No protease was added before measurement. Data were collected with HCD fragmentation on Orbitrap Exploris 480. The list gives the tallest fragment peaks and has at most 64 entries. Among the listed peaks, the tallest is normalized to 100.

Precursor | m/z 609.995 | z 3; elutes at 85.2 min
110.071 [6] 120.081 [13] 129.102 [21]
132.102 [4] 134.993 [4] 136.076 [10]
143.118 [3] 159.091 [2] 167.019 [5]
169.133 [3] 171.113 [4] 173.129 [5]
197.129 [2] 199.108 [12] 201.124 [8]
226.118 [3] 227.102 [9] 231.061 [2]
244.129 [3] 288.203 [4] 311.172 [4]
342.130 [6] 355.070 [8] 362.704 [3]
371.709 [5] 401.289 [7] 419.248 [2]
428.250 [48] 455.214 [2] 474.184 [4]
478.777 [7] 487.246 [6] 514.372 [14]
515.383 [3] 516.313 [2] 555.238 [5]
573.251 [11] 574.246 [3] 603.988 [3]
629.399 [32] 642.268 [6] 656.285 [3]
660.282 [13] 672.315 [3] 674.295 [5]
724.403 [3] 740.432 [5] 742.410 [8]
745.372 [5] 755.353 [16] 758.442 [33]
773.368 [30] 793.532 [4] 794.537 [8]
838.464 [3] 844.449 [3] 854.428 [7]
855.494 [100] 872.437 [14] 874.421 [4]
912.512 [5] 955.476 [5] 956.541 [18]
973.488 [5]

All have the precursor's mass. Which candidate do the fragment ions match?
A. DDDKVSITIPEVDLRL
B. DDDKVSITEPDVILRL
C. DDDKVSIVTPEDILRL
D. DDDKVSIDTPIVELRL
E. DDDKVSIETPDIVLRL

C. A count of matched b and y ions gives 10 for A, 10 for B, 18 for C, 9 for D and 8 for E.

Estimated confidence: 99%
Identified fragments: y7 (855.494) | y7++ (428.250) | y6 (758.442) | y5 (629.399) | b7 (773.368) | y8 (956.541) | b7-H2O (755.353) | y4 (514.372) | b8 (872.437) | b6 (660.282) | int(TP) (199.108) | b5 (573.251) | int(PE) (227.102) | int(SI) (201.124) | b8-H2O (854.428) | y8++ (478.777) | y3 (401.289) | b9++ (487.246) | b6-H2O (642.268) | int(PED) (342.130) | b5-H2O (555.238) | a7 (745.372) | int(SI-CO) (173.129) | y6-H2O (740.432) | b9-H2O (955.476) | b9 (973.488) | int(TP-CO) (171.113) | b4 (474.184) | y1 (132.102) | y2 (288.203) | parent-H2O+++ (603.988) | int(PEDILR) (724.403) | int(DK) (244.129) | y7-NH3 (838.464) | y7-H2O++ (419.248) | b2 (231.061) | int(PEDI) (455.214)